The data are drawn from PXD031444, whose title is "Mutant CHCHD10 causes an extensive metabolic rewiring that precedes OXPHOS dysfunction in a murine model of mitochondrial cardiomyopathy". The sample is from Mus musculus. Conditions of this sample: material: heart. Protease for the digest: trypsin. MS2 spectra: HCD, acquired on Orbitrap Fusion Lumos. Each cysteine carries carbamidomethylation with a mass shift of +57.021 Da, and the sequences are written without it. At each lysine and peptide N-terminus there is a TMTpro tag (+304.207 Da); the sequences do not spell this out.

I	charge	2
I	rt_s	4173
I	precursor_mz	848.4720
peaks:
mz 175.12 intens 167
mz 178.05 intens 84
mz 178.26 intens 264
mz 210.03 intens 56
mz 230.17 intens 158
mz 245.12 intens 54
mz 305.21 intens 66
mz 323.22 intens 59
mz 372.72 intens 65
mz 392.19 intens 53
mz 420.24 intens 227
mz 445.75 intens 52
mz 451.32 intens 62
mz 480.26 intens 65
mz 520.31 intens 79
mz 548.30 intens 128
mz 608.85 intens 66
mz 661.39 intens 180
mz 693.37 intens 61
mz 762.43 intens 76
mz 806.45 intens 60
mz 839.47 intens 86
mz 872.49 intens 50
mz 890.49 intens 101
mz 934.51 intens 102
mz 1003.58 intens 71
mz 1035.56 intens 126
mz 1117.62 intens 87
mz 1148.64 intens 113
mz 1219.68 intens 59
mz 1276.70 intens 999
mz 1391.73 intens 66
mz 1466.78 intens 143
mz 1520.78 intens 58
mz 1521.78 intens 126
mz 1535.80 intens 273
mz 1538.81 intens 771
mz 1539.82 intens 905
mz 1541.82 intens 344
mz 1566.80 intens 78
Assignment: DGALTQLNVAFSR
ID confidence: firm
Other possibilities: -
Elemental formula: C68[13C]7H123N19[15N]2O23 | Calculated mass: 1694.9276 Da | Intensity explained: 45% | Backbone bonds with an ion: 10 of 12 | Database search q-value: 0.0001 | Source protein: NADPH--cytochrome P450 reductase (Por, P37040) | Residues: 585-597 | Measured neutral mass: 1694.929 Da | Stretches of unproven order: A10-S12
Fragment ions: y1 at 175.12, y4 at 480.26, y6 at 693.37, y7 at 806.45, y8 at 934.51, y9 at 1035.56, y10 at 1148.64, y11 at 1219.68, y12 at 1276.70, b1 at 420.24, b3 at 548.30, b4 at 661.39, b5 at 762.43, b6 at 890.49, b7 at 1003.58, b8 at 1117.62, y2-NH3 at 245.12, y3-NH3 at 392.19, b6-H2O at 872.49, a3 at 520.31, p-H2O 2+ at 839.47, intact tag at 305.21